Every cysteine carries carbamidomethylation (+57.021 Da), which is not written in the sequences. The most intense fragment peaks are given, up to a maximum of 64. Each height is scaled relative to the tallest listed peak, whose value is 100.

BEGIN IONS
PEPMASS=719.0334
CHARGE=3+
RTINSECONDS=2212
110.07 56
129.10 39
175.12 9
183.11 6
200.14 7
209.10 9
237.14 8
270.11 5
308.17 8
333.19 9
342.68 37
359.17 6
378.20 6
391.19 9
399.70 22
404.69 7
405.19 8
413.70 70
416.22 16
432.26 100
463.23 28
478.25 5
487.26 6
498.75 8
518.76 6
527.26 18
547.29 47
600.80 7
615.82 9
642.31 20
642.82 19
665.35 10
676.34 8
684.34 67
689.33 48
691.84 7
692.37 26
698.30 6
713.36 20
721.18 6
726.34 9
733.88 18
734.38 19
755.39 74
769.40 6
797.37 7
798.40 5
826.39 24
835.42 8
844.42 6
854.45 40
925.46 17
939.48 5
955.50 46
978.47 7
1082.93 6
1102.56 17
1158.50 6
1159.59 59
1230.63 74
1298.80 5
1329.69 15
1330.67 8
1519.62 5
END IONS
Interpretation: KATDAMAHVAGFTVAHDVSAR
Confidence in the match: 99%
PTMs: none | Molecular formula: C92H147N29O29S | Precursor mass error: +6.7 ppm | Share of listed intensity explained: 82% | Precursor neutral mass: 2154.078 Da
Annotation: y1 = 175.12, y3 = 333.19, y4 = 432.26, y5 = 547.29, y6 = 684.34, y6++ = 342.68, y7 = 755.39, y7++ = 378.20, y8 = 854.45, y9 = 955.50, y9++ = 478.25, y10 = 1102.56, y11 = 1159.59, y12 = 1230.63, y12++ = 615.82, y13 = 1329.69, y13++ = 665.35, y14++ = 733.88, y15++ = 769.40, y19++ = 978.47, b2 = 200.14, b4 = 416.22, b5 = 487.26, b7 = 689.33, b8 = 826.39, b8++ = 413.70, b9 = 925.46, b9++ = 463.23, b10++ = 498.75, b11++ = 527.26, b12++ = 600.80, b2-NH3 = 183.11, b8-H2O++ = 404.69, b13-H2O++ = 642.31, a8 = 798.40, parent-NH3+++ = 713.36, internal AH = 209.10, internal HV = 237.14, internal AHV = 308.17, imm H = 110.07, y14++ isotope = 734.38

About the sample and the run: Sample from Homo sapiens. Ion dissociation was performed by HCD.